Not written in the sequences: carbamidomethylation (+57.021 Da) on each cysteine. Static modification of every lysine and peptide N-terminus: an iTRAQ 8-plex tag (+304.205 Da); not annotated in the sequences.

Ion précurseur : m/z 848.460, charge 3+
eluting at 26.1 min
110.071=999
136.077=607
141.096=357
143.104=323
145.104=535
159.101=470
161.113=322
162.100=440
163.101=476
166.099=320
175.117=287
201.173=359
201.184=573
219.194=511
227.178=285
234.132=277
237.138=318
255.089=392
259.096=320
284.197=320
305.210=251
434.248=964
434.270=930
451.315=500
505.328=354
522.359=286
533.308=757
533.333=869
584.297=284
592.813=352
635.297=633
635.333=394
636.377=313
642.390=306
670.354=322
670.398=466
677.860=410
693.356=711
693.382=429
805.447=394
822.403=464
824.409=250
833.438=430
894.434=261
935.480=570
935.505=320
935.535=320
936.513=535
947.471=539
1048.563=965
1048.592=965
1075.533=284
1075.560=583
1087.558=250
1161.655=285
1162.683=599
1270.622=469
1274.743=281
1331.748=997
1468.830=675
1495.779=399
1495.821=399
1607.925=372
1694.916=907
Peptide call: EVHYNQHGLLLLEGQGIYR
Chance of being right: 99%
PTMs: only the fixed ones
Calculated mass: 2542.3599 Da
Matched intensity: 39%
Bond coverage: 13 of 18
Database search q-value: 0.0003
Protein match: Cupin type-2 domain-containing protein (Ahy_B01g053506, A0A445ARW1)
Position in protein: 231-249
Fragment ions:
| m/z | ion |
|---|---|
| 175.117 | y1 |
| 693.356 | y6 |
| 822.403 | y7 |
| 935.505 | y8 |
| 1048.592 | y9 |
| 1161.655 | y10 |
| 1274.743 | y11 |
| 1331.748 | y12 |
| 1468.830 | y13 |
| 434.248 | b1 |
| 533.333 | b2 |
| 833.438 | b4 |
| 947.471 | b5 |
| 1075.560 | b6 |
| 1495.779 | b10 |
| 505.328 | a2 |
| 642.390 | a3 |
| 805.447 | a4 |
| 284.197 | int. GLL |
| 110.071 | imm H |
| 136.077 | imm Y |
| 305.210 | cleaved tag |

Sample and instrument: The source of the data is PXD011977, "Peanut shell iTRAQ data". In terms of species, the sample is from Arachis hypogaea. Sample details: run type: fraction series; material: shell; extract: high-pH reversed-phase peptide fraction; itraq channels: mixed treatment conditions. Digested with trypsin. Which instrument? TripleTOF 5600.